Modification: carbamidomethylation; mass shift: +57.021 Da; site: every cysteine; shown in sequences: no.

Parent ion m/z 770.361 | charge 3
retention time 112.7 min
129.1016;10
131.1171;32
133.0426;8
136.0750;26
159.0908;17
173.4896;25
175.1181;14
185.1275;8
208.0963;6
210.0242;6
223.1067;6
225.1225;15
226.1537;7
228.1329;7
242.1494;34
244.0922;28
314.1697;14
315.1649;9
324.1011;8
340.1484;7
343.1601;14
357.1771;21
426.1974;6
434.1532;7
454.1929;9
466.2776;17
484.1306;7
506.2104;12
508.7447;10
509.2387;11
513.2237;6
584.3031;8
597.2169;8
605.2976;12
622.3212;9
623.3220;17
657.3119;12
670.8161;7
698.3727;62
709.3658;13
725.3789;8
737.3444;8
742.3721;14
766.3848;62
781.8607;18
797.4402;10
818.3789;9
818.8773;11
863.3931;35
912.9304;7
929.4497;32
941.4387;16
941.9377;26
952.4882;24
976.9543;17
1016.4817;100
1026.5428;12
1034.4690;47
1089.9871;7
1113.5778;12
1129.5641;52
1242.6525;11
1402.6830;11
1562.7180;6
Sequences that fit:
- LQDAGVYCCIISYGGADYKR (prob. 0.99)
Mods: only the fixed ones
Chemical formula: C100H153N27O32S2
Calculated monoisotopic mass: 2308.0616 Da
Matched intensity: 63%
Bonds covered: 15 of 19
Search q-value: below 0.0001
Protein match: Programmed cell death 1 ligand 1 (Cd274, Q9EP73)
Precursor neutral mass: 2308.061 Da
Interpreted peaks:
- imm(C(cam)), 133.0426
- imm(Y), 136.0750
- y1, 175.1181
- b2-NH3, 225.1225
- int(AGV), 228.1329
- b2, 242.1494
- int(QD), 244.0922
- int(YC), 324.1011
- b3-NH3, 340.1484
- int(DAGV), 343.1601
- b3, 357.1771
- int(CCI), 434.1532
- y3, 466.2776
- int(YCC), 484.1306
- y9^2, 508.7447
- b6, 584.3031
- int(YCCI), 597.2169
- y6, 709.3658
- y7, 766.3848
- y13^2, 781.8607
- y14^2, 863.3931
- y15^2, 912.9304
- y8, 929.4497
- y16^2, 941.4387
- y16^2 iso1, 941.9377
- y17^2, 976.9543
- y9, 1016.4817
- y18^2, 1034.4690
- y19-NH3^2, 1089.9871
- y10, 1129.5641
- y11, 1242.6525
- y12, 1402.6830
- y13, 1562.7180

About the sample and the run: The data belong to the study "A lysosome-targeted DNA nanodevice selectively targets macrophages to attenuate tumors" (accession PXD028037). The sample under study is from Mus musculus. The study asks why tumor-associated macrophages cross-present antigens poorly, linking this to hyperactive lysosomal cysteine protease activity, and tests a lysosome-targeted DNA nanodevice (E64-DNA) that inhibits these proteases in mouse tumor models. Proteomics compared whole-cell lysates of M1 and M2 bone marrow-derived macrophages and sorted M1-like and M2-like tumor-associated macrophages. The proteins underwent trypsin digestion. Spectra were acquired by HCD fragmentation; the instrument was Orbitrap Fusion Lumos.